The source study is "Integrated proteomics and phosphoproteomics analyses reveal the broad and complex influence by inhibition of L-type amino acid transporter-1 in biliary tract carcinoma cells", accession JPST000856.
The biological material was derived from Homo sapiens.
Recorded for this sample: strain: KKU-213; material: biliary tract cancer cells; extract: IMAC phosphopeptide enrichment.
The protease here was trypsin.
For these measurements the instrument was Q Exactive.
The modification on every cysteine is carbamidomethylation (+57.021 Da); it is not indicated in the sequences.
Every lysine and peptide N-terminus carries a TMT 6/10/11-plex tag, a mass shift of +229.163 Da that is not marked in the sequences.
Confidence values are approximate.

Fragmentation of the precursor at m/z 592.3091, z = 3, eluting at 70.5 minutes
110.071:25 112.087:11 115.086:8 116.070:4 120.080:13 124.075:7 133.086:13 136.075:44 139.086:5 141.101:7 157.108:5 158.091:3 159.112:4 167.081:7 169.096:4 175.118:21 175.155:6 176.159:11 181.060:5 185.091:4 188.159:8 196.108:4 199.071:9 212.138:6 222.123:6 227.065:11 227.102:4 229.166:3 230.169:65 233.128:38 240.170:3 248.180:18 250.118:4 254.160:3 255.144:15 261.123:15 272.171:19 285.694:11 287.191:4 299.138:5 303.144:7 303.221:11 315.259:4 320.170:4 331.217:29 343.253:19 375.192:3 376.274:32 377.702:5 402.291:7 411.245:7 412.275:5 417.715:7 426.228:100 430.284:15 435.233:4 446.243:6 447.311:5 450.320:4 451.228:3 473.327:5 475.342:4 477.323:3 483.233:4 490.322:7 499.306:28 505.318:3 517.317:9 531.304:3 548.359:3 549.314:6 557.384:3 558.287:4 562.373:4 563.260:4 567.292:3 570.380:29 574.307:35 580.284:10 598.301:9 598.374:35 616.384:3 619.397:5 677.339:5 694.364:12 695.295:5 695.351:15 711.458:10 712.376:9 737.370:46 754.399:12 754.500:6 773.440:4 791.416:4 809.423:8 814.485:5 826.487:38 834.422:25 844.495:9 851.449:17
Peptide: TVS(ph)VLDPYYRPR 99%
Molecular formula: C75[13C]4H125N19[15N]O24P
Theoretical neutral mass: 1773.9018 Da
Matched intensity: 59%
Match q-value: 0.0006
Protein's organism: Homo sapiens
Residues the ladder does not order: S3-D6, Y8-R10
Annotated peaks: immonium R-17 = 112.087 | immonium Y = 136.075 | y1-18 = 157.108 | y1-17 = 158.091 | y1 = 175.118 | tag ion = 230.169 | internal PY-28 = 233.128 | y2-18 = 254.160 | y2-17 = 255.144 | internal PY = 261.123 | y2 = 272.171 | a1 = 303.221 | internal YR = 320.170 | b1 = 331.217 | y5^2 = 377.702 | a2 = 402.291 | y3-17 = 411.245 | b2-18 = 412.275 | y6-17^2 = 417.715 | y6^2 = 426.228 | b2 = 430.284 | internal YYR = 483.233 | b3-98 = 499.306 | y4-17 = 574.307 | internal PYYR = 580.284 | b4-98 = 598.374 | internal PYYRP = 677.339 | b5-98 = 711.458 | y5-17 = 737.370 | y5 = 754.399 | b6-98 = 826.487 | y6-17 = 834.422 | y6 = 851.449